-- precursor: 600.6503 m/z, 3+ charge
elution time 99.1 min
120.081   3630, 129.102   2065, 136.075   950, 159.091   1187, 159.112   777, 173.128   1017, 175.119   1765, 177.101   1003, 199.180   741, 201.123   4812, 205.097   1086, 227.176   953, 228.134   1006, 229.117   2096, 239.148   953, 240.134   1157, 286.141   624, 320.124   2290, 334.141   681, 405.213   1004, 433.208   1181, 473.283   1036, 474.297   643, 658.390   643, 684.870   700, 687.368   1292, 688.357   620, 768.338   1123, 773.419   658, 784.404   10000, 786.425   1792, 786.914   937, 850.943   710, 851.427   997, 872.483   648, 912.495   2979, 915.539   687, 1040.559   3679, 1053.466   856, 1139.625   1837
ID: VEGFDLVQKPSYYVR
Certainty: secure, 99%
Modifications: none
Formula: C84H126N20O24
Error: +2.0 ppm
Share of listed intensity explained: 69%
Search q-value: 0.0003
Source protein: Perilipin-2 (PLIN2, Q99541)
Organism: Homo sapiens
Residues the ladder does not order: D5-L6, P10-V14
Peaks accounted for:
784.40,y6
201.12,a2
1040.56,y8
120.08,imm F
912.50,y7
320.12,internal-GFD
229.12,b2
1139.63,y9
786.43,y13^2
175.12,y1
433.21,b4
205.10,internal-GF
228.13,internal-VQ
405.21,a4
177.10,internal-GF-CO
136.08,imm Y
850.94,y14^2
334.14,internal-EGF
286.14,b3

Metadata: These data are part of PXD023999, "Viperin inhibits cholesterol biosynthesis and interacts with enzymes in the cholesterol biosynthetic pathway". Origin (species): Homo sapiens. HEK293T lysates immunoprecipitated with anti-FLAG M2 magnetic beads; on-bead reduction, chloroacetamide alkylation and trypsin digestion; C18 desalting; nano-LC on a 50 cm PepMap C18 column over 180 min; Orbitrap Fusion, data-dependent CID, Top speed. Sample conditions: strain: HEK293T; material: cells; genotype: 3x-FLAG-viperin overexpression; treatment: anti-FLAG pull-down; extract: anti-FLAG immunoprecipitation. Enzyme used for proteolysis: trypsin. MS instrument: Orbitrap Fusion | fragmentation: HCD.